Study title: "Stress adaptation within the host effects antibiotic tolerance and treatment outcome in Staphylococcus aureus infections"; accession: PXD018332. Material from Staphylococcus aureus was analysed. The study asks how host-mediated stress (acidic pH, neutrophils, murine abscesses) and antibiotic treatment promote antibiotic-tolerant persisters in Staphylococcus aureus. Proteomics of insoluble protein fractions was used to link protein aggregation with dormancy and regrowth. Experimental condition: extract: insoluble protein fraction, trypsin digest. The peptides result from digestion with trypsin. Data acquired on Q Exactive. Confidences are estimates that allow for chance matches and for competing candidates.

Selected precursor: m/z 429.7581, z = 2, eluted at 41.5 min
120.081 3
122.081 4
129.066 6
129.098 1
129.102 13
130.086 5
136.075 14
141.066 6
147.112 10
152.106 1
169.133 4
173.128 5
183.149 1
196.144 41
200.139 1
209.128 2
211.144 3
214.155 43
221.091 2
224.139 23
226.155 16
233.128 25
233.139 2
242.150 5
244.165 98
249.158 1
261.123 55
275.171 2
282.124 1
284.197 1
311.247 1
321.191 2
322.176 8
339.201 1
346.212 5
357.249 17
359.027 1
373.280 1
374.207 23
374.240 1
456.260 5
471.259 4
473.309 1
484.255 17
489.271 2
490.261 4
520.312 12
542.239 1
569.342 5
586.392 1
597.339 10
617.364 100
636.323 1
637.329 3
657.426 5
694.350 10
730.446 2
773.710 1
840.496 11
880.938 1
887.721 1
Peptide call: QLPYIPK (confident)
PTMs: none | Molecular formula: C42H67N9O10 | Precursor error: +0.6 ppm | Explained intensity: 77% | Bonds covered: 6 of 6 | Residues the ladder does not order: none
Explained peaks: 129.10 y(1)-H2O, 130.09 y(1)-NH3, 136.08 imm(Y), 147.11 y(1), 183.15 LP-CO internal, 211.14 LP internal, 214.16 a(2), 224.14 b(2)-H2O, 226.16 y(2)-H2O, 233.13 PY-CO internal, 242.15 b(2), 244.17 y(2), 261.12 PY internal, 321.19 b(3)-H2O, 322.18 b(3)-NH3, 339.20 b(3), 357.25 y(3), 374.21 LPY internal, 471.26 PYIP internal, 484.26 b(4)-H2O, 520.31 y(4), 597.34 b(5)-H2O, 617.36 y(5), 730.45 y(6)